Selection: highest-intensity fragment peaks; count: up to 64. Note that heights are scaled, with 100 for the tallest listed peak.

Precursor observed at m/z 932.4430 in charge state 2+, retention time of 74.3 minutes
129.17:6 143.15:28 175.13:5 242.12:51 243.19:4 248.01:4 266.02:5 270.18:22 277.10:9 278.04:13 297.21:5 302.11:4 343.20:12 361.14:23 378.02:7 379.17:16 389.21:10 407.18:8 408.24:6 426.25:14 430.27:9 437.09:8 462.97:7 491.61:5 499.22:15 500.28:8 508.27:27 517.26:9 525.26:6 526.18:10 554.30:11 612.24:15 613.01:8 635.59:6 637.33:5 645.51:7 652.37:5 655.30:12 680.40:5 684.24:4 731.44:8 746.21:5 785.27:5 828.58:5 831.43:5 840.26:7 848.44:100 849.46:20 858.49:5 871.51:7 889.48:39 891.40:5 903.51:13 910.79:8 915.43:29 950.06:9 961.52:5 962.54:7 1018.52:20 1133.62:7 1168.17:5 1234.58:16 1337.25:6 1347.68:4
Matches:
#1 [+57.0215]-LVC[+57.0215]SITDGIPAQDMMR (70%)
#2 other (30%)
Neutral mass: 1862.871 Da
Assignments: 175.13 [y1 +R], 437.09 [y3 +MM], 680.40 [y5 +QD], 848.44 [y7 +PA], 961.52 [y8 +I], 1018.52 [y9 +G], 1133.62 [y10 +D], 1234.58 [y11 +T], 1347.68 [y12 +I], 270.18 [b2 +[+57.0215]-LV], 430.27 [b3 +C[+57.0215]], 517.26 [b4 +S], 731.44 [b6 +IT], 903.51 [b8 +DG], 831.43 [y7-NH3], 499.22 [b4-H2O], 612.24 [b5-H2O], 143.15 [a1], 242.12 [a2], 849.46 [y7 M+1]

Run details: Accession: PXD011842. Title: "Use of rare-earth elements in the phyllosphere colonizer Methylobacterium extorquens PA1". The sample is from Methylorubrum extorquens PA1. Recorded for this sample: strain: PA1; material: bacterial cells. Cleaved with trypsin. The spectra come from Orbitrap Fusion, and fragmentation was by HCD. Fragment tolerance: 0.5 m/z.